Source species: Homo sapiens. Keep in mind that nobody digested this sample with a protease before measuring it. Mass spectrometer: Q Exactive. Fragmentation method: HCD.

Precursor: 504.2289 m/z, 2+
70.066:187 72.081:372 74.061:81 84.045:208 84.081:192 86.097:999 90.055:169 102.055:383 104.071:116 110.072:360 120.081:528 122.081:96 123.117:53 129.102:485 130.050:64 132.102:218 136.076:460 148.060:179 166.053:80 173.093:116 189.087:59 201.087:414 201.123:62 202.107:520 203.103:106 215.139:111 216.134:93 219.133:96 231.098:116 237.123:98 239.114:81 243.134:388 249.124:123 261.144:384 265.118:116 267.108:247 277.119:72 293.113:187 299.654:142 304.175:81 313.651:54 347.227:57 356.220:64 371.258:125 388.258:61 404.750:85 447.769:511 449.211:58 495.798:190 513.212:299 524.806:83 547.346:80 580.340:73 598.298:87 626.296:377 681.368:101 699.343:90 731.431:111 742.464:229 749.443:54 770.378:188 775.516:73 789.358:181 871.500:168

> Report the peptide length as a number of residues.
8 residues in total.

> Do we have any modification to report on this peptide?
Yes (oxidation on M3).

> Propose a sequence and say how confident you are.
HEM(ox)VIYEA
Estimated probability: 99%

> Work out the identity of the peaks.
{"72.081": "immonium V", "84.045": "immonium E-18", "86.097": "immonium L/I", "90.055": "y1", "102.055": "immonium E", "110.072": "immonium H", "136.076": "immonium Y", "201.087": "y2-18", "239.114": "a2", "267.108": "b2", "313.651": "b5^2+", "449.211": "b4-64", "513.212": "b4", "598.298": "a5", "626.296": "b5", "789.358": "b6"}

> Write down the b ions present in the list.
b2, b4, b5 and b6.

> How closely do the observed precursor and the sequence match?
Theoretical m/z 504.2288; mass error +0.3 ppm.